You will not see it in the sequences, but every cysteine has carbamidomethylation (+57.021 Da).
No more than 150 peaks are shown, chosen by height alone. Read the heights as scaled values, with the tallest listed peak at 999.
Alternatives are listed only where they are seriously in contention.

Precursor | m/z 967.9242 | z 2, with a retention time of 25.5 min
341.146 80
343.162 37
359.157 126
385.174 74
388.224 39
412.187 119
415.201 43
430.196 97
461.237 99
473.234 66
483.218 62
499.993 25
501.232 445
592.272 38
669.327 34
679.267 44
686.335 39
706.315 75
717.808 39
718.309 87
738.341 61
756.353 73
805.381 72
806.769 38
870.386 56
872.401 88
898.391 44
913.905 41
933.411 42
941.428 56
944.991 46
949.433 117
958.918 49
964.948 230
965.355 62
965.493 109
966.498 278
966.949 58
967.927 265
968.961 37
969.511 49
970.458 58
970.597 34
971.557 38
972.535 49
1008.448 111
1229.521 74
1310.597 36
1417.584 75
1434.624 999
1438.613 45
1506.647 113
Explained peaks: y4 = 461.237, y5 +M = 592.272, y6 +N = 706.315, y7 +V = 805.381, y14 = 1434.624, y14(2+) = 717.808, b4 = 359.157, b5 +A = 430.196, b6 +A = 501.232, b8 +PA = 669.327, b9 +S = 756.353, b14 = 1229.521, y14-17 = 1417.584, b4-18 = 341.146, b5-18 = 412.187, b6-18 = 483.218, b9-18 = 738.341, a6 = 473.234, parent-18(2+) = 958.918, parent(2+) = 967.927, int AEAA = 343.162
Best match: ASAEAAPASGDSDVNMQDAK (0.90)
PTMs: none; Molecular formula: C76H123N23O34S; Calculated mass: 1933.8323 Da; Error: +0.8 ppm; Intensity explained: 58%; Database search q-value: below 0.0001; Measured neutral mass: 1933.834 Da; Order taken from the database: A1-E4, P7-A8, G10-D13, Q17-K20

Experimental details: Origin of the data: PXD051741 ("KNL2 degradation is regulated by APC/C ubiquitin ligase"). This sample is of Arabidopsis thaliana origin. Experimental condition: extract: IgG bead affinity purification, in-gel tryptic digest. Protein cleavage by trypsin. Recorded on maXis.